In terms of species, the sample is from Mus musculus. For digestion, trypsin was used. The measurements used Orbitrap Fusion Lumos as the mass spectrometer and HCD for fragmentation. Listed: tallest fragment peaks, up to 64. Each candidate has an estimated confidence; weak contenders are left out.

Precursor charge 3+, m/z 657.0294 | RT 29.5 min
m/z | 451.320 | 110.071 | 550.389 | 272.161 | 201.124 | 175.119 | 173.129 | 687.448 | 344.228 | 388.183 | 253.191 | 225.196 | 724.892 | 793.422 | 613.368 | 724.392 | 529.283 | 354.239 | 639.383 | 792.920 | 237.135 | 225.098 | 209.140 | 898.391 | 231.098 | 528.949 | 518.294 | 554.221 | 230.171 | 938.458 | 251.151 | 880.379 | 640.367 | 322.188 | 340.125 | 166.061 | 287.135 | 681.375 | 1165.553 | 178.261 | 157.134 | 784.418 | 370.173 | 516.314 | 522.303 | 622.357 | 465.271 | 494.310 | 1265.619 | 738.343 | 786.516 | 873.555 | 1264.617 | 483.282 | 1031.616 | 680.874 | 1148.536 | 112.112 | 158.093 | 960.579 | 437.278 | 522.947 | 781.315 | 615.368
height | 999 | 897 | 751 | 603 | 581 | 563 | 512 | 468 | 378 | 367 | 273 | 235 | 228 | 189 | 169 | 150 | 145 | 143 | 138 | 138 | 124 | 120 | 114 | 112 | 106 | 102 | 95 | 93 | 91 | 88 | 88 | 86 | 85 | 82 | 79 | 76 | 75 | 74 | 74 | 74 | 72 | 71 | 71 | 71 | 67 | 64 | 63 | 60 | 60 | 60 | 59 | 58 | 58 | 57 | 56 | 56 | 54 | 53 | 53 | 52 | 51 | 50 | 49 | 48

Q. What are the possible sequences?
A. TVAIHSDVDASSVHVK[TMTpro] 99%

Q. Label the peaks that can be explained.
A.
  451.320 y1
  110.071 immonium H
  550.389 y2
  272.161 b3
  201.124 b2
  173.129 a2
  687.448 y3
  344.228 y3(2+)
  724.892 y11(2+) 13C
  793.422 y12(2+) 13C
  724.392 y11(2+)
  792.920 y12(2+)
  237.135 VH internal
  225.098 HS internal
  209.140 VH-28 internal
  938.458 b9
  251.151 IH internal
  322.188 AIH internal
  340.125 HSD internal
  681.375 y10(2+) 13C
  1165.553 b12-18
  516.314 y7(2+)
  522.303 b5
  494.310 a5
  1265.619 b13-18 13C
  786.516 y4
  873.555 y5
  1264.617 b13-18
  1031.616 y7
  680.874 y10(2+)
  960.579 y6
  437.278 y5(2+)

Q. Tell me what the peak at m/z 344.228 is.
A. Ion: y3(2+). m/z: 344.228. Corresponds to the last 3 residues (HVK), charge 2+.

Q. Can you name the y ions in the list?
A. y1, y2, y3, y4, y5, y6, y7, y10, y11 and y12.

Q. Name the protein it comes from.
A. Propionyl-CoA carboxylase alpha chain, mitochondrial (Pcca, Q91ZA3), residues 85 to 100.